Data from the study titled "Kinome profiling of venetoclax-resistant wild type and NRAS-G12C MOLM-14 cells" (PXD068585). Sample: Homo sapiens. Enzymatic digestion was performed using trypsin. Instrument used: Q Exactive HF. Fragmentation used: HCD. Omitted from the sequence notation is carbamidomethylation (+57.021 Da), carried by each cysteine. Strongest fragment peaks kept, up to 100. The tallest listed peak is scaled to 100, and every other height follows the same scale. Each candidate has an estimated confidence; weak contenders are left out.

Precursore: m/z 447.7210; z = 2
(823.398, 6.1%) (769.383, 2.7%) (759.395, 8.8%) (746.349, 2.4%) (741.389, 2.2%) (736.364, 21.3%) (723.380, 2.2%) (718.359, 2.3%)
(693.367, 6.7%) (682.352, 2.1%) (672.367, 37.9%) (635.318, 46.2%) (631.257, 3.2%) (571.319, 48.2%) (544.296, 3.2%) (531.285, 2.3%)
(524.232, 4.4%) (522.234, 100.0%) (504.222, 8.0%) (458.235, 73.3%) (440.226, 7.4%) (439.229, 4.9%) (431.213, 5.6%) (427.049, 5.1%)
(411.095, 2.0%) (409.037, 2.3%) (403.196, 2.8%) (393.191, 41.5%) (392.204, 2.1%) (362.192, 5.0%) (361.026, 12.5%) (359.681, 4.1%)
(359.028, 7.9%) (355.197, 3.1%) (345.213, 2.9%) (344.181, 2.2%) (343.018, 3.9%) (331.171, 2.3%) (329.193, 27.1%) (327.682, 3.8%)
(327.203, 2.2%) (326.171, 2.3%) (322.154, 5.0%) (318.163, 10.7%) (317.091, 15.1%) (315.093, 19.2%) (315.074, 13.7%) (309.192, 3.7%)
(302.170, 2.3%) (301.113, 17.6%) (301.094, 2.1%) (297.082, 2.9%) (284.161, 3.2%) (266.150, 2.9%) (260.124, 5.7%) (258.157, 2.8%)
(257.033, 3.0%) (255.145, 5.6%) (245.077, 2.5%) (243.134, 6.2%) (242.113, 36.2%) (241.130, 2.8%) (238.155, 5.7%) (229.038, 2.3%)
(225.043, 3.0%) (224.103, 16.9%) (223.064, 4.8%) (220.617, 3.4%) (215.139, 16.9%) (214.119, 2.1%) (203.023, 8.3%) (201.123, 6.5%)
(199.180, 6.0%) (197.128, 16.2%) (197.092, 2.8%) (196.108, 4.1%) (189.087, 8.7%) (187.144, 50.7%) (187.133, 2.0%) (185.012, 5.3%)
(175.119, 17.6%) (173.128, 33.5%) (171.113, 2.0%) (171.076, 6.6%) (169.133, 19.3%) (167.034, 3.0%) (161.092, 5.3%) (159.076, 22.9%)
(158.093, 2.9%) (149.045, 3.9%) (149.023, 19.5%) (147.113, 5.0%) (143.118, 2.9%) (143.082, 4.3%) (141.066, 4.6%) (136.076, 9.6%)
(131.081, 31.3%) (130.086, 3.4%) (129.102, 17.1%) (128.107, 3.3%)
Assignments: 175.119 is y1, 322.154 is y2, 393.191 is y3, 522.234 is y4, 635.318 is y5, 318.163 is y5++, 736.364 is y6, 823.398 is y7, 159.076 is b2, 260.124 is b3, 158.093 is y1-NH3, 258.157 is y2-CH4SO, 329.193 is y3-CH4SO, 458.235 is y4-CH4SO, 504.222 is y4-H2O, 571.319 is y5-CH4SO, 672.367 is y6-CH4SO, 718.359 is y6-H2O, 359.681 is y6-H2O++, 759.395 is y7-CH4SO, 403.196 is y7-H2O++, 141.066 is b2-H2O, 242.113 is b3-H2O, 355.197 is b4-H2O, 131.081 is a2, 284.161 is internal STL-H2O, 302.170 is internal STL, 326.171 is internal TLE-H2O, 344.181 is internal TLE, 431.213 is internal STLE
Call: ASTLEAM(ox)R
ID confidence: secure, 99%
Other contenders: none found
Modifications: oxidation on M7 | Theoretical neutral mass: 893.4277 Da | Protein's organism: Homo sapiens